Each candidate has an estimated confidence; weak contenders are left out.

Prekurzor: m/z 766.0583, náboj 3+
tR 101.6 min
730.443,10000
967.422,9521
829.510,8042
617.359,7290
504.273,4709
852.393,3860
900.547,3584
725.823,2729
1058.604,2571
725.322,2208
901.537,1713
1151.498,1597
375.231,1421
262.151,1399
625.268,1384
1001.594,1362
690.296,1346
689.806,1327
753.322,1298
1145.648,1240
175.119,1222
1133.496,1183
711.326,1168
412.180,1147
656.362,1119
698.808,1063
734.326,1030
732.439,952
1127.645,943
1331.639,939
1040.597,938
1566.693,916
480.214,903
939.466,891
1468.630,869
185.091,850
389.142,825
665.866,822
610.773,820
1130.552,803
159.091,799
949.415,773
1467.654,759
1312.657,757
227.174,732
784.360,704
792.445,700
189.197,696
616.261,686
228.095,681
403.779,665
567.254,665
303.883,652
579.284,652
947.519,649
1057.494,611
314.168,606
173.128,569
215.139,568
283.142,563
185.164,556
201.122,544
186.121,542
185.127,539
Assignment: DSWVHGAVDPSSGTAVLLEISR
Confidence: 0.99
Modified residues: none
Error: +1.5 ppm
Intensity explained: 78%
Bond coverage: 16 of 21
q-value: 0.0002
Order not fixed by the main ion series: D1-W3, V4-H5, G6-A7, P10-S11
Fragment assignments:
Imm-W 159.091
internal IS-CO 173.128
y1 175.119
internal PS 185.091
internal IS 201.122
internal LL 227.174
y2 262.151
y3 375.231
b3 389.142
y4 504.273
b11-H2O 2+ 567.254
b12-H2O 2+ 610.773
y5 617.359
b5 625.268
y13-H2O 2+ 656.362
b14-H2O 2+ 689.806
b14 2+ 698.808
b15-H2O 2+ 725.322
b15-H2O 2+ isotope 725.823
y6 730.443
b15 2+ 734.326
b7 753.322
y7 829.510
b8 852.393
y8 900.547
b9-H2O 949.415
b9 967.422
y9 1001.594
y10-H2O 1040.597
y10 1058.604
y11-H2O 1127.645
b11-H2O 1133.496
y11 1145.648
b11 1151.498
b15 1467.654
b16 1566.693

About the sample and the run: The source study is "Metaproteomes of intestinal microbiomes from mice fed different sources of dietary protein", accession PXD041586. Sample conditions: strain: C57BL/6J; material: feces; treatment: 20% casein protein diet. Digestion enzyme: trypsin. Acquisition details: instrument Q Exactive HF, fragmentation HCD.